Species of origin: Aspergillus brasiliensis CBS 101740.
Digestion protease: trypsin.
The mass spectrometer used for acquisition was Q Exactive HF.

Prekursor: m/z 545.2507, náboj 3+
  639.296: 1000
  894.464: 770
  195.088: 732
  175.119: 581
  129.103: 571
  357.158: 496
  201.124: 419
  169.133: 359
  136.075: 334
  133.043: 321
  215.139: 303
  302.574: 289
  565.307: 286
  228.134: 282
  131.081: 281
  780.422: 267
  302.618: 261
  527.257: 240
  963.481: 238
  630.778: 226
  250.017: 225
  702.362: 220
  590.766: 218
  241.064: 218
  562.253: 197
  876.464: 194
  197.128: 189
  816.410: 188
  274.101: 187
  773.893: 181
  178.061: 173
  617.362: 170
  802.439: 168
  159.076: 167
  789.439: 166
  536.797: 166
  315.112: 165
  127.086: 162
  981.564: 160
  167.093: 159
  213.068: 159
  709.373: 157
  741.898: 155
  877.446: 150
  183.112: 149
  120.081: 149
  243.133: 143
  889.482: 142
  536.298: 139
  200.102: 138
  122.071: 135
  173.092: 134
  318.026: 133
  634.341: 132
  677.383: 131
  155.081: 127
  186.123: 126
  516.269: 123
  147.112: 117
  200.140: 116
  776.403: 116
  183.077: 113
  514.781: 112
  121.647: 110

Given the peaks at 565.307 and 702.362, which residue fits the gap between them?
gap=137.055; residue=histidine (H); residue mass=137.059

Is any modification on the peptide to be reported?
Yes, as follows: carbamidomethylation on C1 and carbamidomethylation on C6.

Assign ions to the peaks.
- y1 +R, 175.119
- y4 +YNL, 565.307
- y5 +H, 702.362
- y6 +N, 816.410
- y7 +F, 963.481
- y8(2+) +C(cam), 562.253
- y9(2+) +G, 590.766
- y10(2+) +P, 639.296
- b3 +C(cam)PV, 357.158
- y10-NH3(2+), 630.778
- a1, 133.043
- int(PGC(cam)), 315.112
- immonium F, 120.081
- immonium Y, 136.075

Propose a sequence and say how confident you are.
C(cam)PVPGC(cam)FNHYNLR, probability 99%

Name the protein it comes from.
PNPLA domain-containing protein (ASPBRDRAFT_675270, A0A1L9UKX2), residues 434 to 446.

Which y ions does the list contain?
y1, y4, y5, y6, y7, y8, y9 and y10.